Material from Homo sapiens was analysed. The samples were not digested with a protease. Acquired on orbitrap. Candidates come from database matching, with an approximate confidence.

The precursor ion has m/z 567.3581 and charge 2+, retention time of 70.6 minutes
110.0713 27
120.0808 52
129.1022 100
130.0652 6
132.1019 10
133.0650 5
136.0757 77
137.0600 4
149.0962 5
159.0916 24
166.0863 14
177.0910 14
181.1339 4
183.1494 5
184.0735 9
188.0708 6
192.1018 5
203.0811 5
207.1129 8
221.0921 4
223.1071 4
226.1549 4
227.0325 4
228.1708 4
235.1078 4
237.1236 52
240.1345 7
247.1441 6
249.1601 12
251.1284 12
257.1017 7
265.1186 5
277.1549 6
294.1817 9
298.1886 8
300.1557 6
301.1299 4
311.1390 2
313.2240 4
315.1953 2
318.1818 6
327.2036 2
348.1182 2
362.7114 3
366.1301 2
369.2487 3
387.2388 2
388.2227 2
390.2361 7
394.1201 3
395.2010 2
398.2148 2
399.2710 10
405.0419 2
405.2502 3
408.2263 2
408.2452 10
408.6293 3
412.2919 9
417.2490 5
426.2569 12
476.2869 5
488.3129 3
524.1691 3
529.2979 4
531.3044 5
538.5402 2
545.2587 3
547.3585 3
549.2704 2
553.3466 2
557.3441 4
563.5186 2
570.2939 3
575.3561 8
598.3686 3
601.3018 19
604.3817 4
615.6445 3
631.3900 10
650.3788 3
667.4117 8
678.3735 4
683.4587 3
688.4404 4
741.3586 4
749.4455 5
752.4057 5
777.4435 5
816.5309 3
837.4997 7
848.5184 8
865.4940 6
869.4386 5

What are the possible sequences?
KYLAKVLWL
Probability correct: 90%
Not ruled out: none found

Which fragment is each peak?
* 136.0757 = imm Y
* 159.0916 = imm W
* 132.1019 = y1
* 294.1817 = b5-NH3++
* 318.1818 = y2
* 476.2869 = b4
* 604.3817 = b5
* 816.5309 = b7
* 405.2502 = b3
* 388.2227 = b3-NH3
* 387.2388 = b3-H2O

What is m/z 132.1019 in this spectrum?
The peak at m/z 132.1019 comes from y1, that is, the last residue (L), charge 1+.

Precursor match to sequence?
The theoretical value, m/z 567.3577, yields a relative error of +0.7 ppm.

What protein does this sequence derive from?
Transformation/transcription domain-associated protein (TRRAP, Q9Y4A5), residues 3197 to 3205.